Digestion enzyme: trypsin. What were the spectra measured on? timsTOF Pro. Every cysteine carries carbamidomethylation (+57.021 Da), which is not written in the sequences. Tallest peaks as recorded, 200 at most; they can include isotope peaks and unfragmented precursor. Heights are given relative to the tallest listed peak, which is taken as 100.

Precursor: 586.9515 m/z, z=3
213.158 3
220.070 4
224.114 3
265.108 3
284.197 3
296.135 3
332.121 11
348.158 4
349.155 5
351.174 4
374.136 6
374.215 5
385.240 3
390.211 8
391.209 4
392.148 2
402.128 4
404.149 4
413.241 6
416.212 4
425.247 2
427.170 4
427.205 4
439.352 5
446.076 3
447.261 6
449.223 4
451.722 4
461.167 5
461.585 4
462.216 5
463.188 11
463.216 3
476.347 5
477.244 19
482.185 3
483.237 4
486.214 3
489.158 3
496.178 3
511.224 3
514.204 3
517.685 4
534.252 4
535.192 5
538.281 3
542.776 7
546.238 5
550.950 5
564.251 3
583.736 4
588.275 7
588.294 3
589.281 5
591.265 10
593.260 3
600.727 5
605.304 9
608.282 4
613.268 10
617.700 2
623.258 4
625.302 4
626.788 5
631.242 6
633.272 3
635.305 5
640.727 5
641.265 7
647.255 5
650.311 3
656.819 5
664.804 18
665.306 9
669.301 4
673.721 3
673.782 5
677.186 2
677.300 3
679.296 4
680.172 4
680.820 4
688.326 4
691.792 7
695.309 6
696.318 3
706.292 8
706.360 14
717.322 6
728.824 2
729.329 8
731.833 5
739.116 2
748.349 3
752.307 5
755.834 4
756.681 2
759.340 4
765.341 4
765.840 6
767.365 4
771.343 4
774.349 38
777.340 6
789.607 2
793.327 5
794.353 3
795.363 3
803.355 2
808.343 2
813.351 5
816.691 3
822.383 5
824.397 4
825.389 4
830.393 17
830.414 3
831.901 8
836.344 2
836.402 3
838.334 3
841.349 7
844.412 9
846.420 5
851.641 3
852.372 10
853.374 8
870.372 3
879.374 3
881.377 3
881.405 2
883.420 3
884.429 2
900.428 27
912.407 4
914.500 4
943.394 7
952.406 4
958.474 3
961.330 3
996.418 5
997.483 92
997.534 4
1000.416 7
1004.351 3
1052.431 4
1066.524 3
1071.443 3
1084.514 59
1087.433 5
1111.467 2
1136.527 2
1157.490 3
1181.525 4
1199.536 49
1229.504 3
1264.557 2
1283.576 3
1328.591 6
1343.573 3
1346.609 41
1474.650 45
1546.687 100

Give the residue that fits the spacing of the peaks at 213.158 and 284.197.
They sit 71.039 apart, and that matches alanine (A) (residue mass 71.037).

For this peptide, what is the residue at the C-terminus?
That is lysine (K).

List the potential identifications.
VLAEFDSPGHTQSWGK
How sure: 0.99

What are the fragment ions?
1546.687 is y14, 997.483 is y9, 1084.514 is y10, 1199.536 is y11, 1346.609 is y12, 900.428 is y8, 477.244 is y4, 664.804 is y12-H2O^2+, 830.393 is y15^2+, 706.360 is y6, 591.265 is y11-H2O^2+, 665.306 is y12-H2O^2+ 13C, 605.304 is y5, 390.211 is y3, 729.329 is y13-H2O^2+, 413.241 is b4, 765.840 is y14-NH3^2+ 13C, 1328.591 is y12-H2O, 825.389 is y7-H2O, 1181.525 is y11-H2O, 765.341 is y14-NH3^2+, 608.282 is internal-PGHTQS, 534.252 is y10-NH3^2+, 385.240 is a4, 213.158 is b2, 296.135 is internal-GHT, 284.197 is b3, 1136.527 is b11-H2O

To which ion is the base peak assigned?
The identity of the m/z 1546.687 peak is y14: the last 14 residues (AEFDSPGHTQSWGK), charge 1+.